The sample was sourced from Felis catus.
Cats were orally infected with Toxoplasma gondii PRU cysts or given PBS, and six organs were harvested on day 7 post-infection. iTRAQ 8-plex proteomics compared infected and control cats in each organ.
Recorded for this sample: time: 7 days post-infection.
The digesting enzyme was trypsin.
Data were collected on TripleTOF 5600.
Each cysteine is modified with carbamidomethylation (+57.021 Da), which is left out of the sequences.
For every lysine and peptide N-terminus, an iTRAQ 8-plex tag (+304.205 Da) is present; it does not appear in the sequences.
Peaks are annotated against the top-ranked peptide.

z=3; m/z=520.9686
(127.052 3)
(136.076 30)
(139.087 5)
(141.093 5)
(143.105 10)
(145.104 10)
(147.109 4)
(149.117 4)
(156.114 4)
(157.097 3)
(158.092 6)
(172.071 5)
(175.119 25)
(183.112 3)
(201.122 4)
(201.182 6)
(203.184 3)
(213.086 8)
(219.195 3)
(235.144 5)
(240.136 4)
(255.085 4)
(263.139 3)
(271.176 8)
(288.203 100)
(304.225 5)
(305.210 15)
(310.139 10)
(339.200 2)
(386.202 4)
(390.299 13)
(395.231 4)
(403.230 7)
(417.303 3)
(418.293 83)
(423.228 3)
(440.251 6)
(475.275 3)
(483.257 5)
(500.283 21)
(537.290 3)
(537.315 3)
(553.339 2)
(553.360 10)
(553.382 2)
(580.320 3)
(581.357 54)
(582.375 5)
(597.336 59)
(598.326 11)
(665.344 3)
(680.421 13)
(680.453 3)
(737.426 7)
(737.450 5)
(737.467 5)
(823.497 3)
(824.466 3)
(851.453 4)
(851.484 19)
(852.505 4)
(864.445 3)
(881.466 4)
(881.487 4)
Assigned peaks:
mz,ion
175.119,y1 +R
288.203,y2 +I
403.230,y3 +D
500.283,y4 +P
597.336,y5 +P
824.466,y7 +NL
881.487,y8 +G
418.293,b1 +I
581.357,b2 +Y
680.421,b3 +V
737.450,b4 +G
851.484,b5 +N
158.092,y1-NH3
271.176,y2-NH3
386.202,y3-NH3
483.257,y4-NH3
864.445,y8-NH3
390.299,a1
553.360,a2
823.497,a5
157.097,internal VG
172.071,internal GN
213.086,internal PD
235.144,internal YV-CO
263.139,internal YV
310.139,internal PPD
136.076,imm(Y)
305.210,cleaved tag
First choice: IYVGNLPPDIR [almost certain, 99%]
Mods: only the fixed ones
Molecular formula: C65[13C]7H117N18[15N]O19
Calculated mass: 1559.8978 Da
Error: -8.9 ppm
Share of listed intensity explained: 77%
Bond coverage: 10 of 10
Neutral mass: 1559.884 Da
Stretches of unproven order: none